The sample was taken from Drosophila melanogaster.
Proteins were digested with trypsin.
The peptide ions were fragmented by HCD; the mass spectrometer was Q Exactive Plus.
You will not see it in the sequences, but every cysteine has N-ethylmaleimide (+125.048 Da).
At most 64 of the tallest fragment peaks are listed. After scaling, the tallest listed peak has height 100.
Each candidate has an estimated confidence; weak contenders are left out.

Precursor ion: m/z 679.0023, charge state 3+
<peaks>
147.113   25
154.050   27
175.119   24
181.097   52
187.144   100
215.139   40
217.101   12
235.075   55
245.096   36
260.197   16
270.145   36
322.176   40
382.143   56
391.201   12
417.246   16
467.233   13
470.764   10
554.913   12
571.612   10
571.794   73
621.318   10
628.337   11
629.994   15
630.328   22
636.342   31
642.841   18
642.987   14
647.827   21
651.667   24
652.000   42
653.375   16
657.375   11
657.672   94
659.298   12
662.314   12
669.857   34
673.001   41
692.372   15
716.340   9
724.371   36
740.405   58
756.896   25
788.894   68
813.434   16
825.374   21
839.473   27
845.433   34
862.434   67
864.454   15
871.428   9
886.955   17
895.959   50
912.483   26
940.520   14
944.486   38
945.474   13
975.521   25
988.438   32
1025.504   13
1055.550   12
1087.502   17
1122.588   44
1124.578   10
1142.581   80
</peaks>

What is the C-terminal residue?
The residue is lysine (K).

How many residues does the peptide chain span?
Residue count: 16.

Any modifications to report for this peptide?
Yes, it is modified: oxidation on M1 and oxidation on M13.

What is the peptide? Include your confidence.
- M[+15.9949]PTIEYLQDRDHM[+15.9949]IIK | 99%

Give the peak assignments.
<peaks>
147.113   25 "y1+"
154.050   27 "?"
175.119   24 "?"
181.097   52 "b2-CH4SO+"
187.144   100 "y3++"
215.139   40 "?"
217.101   12 "a2+"
235.075   55 "?"
245.096   36 "b2+"
260.197   16 "y2+"
270.145   36 "?"
322.176   40 "?"
382.143   56 "?"
391.201   12 "?"
417.246   16 "?"
467.233   13 "?"
470.764   10 "?"
554.913   12 "?"
571.612   10 "?"
571.794   73 "?"
621.318   10 "?"
628.337   11 "?"
629.994   15 "y15+++"
630.328   22 "y15+++ isotope"
636.342   31 "?"
642.841   18 "y10++"
642.987   14 "?"
647.827   21 "?"
651.667   24 "?"
652.000   42 "?"
653.375   16 "?"
657.375   11 "y5+"
657.672   94 "precursor-CH4SO+++"
659.298   12 "?"
662.314   12 "?"
669.857   34 "?"
673.001   41 "precursor-H2O+++"
692.372   15 "y11-CH4SO++"
716.340   9 "?"
724.371   36 "y11++"
740.405   58 "?"
756.896   25 "y12-CH4SO++"
788.894   68 "y12++"
813.434   16 "y13-CH4SO++"
825.374   21 "?"
839.473   27 "?"
845.433   34 "y13++"
862.434   67 "?"
864.454   15 "?"
871.428   9 "?"
886.955   17 "y14-H2O++"
895.959   50 "y14++"
912.483   26 "y15-CH4SO++"
940.520   14 "?"
944.486   38 "y15++"
945.474   13 "?"
975.521   25 "?"
988.438   32 "?"
1025.504   13 "?"
1055.550   12 "?"
1087.502   17 "?"
1122.588   44 "?"
1124.578   10 "?"
1142.581   80 "?"
</peaks>